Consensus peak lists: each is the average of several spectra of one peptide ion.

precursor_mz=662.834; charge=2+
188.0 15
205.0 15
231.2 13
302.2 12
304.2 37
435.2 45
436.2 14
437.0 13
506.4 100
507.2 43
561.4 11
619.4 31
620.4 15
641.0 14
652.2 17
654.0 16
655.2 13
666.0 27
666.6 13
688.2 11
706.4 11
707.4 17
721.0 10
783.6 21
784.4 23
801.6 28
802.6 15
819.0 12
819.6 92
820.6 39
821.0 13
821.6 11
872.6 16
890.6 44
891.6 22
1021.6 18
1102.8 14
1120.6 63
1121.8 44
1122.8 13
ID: YTSSGPLLAMVW - strong, 90%
Mods: none; Calculated monoisotopic mass: 1323.6533 Da; Share of listed intensity explained: 66%; Order not fixed by the main ion series: Y1-L7
Matched peaks: {"y1+": 205.0, "y2+": 304.2, "y3+": 435.2, "y3+ 13C": 436.2, "y4+": 506.4, "y4+ 13C": 507.2, "y5+": 619.4, "y5+ 13C": 620.4, "precursor-H2O++": 654.0, "b7+": 706.4, "b8-H2O+": 801.6, "b8-H2O+ 13C": 802.6, "b8+": 819.6, "b8+ 13C": 820.6, "b9-H2O+": 872.6, "b9+": 890.6, "b9+ 13C": 891.6, "b10+": 1021.6, "b11+": 1120.6}

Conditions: The sample analysed here came from Danio rerio. The experiment used CID for fragmentation. Low-resolution MS/MS; allow 0.5 m/z on fragment masses.